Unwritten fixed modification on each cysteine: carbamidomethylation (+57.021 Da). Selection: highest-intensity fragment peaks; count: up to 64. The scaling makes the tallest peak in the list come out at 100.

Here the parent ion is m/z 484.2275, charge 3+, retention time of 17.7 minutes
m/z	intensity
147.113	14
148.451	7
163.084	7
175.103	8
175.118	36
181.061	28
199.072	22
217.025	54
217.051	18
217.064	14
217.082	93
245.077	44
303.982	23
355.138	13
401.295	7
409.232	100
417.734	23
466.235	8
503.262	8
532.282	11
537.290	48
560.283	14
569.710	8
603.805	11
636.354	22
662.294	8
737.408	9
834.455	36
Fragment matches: y1 = 175.118, a2 = 217.082, b2 = 245.077, y3 = 409.232, y7++ = 417.734, y9-NH3++ = 466.235, y10++ = 503.262, y4 = 537.290, y12++ = 560.283, y13++ = 603.805, y5 = 636.354, y6 = 737.408, y7 = 834.455
Suggested sequence: DESGGGGGPTVQPHR, probability 0.99
Error: +0.7 ppm; Matched intensity: 65%; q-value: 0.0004; Protein's organism: Bos taurus; Precursor neutral mass: 1449.661 Da

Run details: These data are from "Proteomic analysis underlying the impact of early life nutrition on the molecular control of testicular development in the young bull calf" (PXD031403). Sample organism: Bos taurus. Sample details: material: testes parenchyma. Proteins were subjected to digestion with trypsin. Instrument: Q Exactive; fragmentation: HCD.